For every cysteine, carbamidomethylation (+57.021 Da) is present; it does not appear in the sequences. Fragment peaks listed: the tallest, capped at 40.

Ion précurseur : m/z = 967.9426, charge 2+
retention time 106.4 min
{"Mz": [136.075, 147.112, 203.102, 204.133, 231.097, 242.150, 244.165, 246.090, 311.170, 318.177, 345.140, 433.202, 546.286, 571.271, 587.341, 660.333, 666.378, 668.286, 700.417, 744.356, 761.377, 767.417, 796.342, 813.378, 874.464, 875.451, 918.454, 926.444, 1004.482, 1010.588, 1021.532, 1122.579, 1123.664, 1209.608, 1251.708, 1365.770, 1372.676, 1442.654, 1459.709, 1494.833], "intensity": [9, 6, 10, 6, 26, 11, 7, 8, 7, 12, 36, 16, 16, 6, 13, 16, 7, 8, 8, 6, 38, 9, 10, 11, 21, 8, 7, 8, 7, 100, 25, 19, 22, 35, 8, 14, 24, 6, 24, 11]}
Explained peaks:
- 147.112: y1+
- 204.133: y2+
- 318.177: y3+
- 433.202: y4+
- 546.286: y5+
- 660.333: y6+
- 761.377: y7+
- 874.464: y8+
- 1021.532: y9+
- 1122.579: y10+
- 1209.608: y11+
- 1372.676: y12+
- 1459.709: y13+
- 231.097: b2+
- 345.140: b3+
- 744.356: y7-NH3+
- 203.102: a2+
- 246.090: int. NM
- 136.075: imm Y
Peptide candidates:
1) TENMSYSTFITNLDNGK, 0.99
Precursor error: -1.1 ppm
Bonds covered: 15 of 16
Protein: ATP-dependent zinc metalloprotease FtsH (ftsH, A0ABN3ZFS3)
Location: 32-48
Species: Bacillus atrophaeus
Neutral mass: 1933.871 Da
Stretches of unproven order: T1-E2
Probable second peptide in the scan: AGLAEENQIPNVILETPK, 2+, precursor 968.52. Ions: b3+ 242.150, y2+ 244.165, b6+ 571.271, y5+ 587.341, b8+ 813.378, y9+ 1010.588, y10+ 1123.664, y12+ 1365.770

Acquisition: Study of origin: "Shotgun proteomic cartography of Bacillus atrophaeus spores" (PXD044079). The biological source of the sample is Bacillus atrophaeus ATCC 9372. Sample details: strain: ATCC 9372; material: spores; extract: SDS-PAGE single band, trypsin digest. The peptides result from digestion with trypsin. Source instrument: Q Exactive HF.